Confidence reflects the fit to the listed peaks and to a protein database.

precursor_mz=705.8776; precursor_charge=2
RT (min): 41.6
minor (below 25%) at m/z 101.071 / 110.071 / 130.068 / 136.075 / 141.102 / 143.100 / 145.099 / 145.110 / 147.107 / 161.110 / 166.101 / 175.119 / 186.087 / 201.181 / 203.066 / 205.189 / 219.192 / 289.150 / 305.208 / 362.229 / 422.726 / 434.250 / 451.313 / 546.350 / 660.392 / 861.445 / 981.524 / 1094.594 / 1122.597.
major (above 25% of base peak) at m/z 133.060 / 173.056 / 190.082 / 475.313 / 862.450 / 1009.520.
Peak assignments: 133.060: y1, 173.056: y2-NH3, 186.087: int AN, 190.082: y2, 203.066: int SD, 289.150: y3, 305.208: tag ion, 362.229: b1, 475.313: b2, 546.350: b3, 660.392: b4, 862.450: b6, 981.524: a7, 1009.520: b7, 1122.597: b8
Possible sequences:
1. [iTRAQ8plex]-GLANSDFLVGN (prob. 0.99)
Mass error: -3.6 ppm | Matched intensity: 66% | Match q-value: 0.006 | Protein: glutathione transferase (A1E2D1) | Protein positions: 69-79 | Species: Ctenopharyngodon idella | Precursor neutral mass: 1409.741 Da

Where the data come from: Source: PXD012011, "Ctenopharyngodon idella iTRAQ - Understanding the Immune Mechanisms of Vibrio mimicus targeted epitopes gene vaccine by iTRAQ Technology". Organism of origin: Ctenopharyngodon idella. Enzyme: trypsin. Data were collected on Q Exactive.